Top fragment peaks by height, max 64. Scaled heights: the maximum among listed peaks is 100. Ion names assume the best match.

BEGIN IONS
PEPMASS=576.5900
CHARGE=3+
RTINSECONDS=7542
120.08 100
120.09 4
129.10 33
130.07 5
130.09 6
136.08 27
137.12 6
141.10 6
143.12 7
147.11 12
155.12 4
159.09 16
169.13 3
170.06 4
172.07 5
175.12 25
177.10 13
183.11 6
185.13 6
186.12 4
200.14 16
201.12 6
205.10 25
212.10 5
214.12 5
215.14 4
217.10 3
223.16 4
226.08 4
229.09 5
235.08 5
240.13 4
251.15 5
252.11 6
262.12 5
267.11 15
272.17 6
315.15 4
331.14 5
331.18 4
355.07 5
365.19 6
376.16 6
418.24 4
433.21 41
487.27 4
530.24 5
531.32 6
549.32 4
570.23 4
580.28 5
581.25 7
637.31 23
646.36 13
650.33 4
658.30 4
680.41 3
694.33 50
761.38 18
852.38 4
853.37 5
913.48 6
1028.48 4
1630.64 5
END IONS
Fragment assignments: 175.12 y1; 433.21 y4; 580.28 y5; 637.31 y6; 694.33 y7; 205.10 b2; 262.12 b3; 376.16 b4; 530.24 b6; 570.23 b7-NH3; 177.10 a2; 172.07 int GN; 212.10 int NP; 229.09 int GGN; 120.08 immonium F
Match: FGGNPGGFGN(deam)QGGFGNSR
Chance of being right: 0.55
Close rivals: FGGNPGGFGNQ(deam)GGFGNSR (confidence 0.35); FGGNPGGFGNQGGFGNSR selected as M+1 (confidence 0.05)
Observed mass: 1726.748 Da

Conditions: Taxonomy: Homo sapiens. Conditions of this sample: material: eutopic endometrial stromal cells; method: SILAC spike-in standard, Q Exactive LC-MS/MS. The sample was digested using trypsin. For these spectra the fragmentation method was HCD.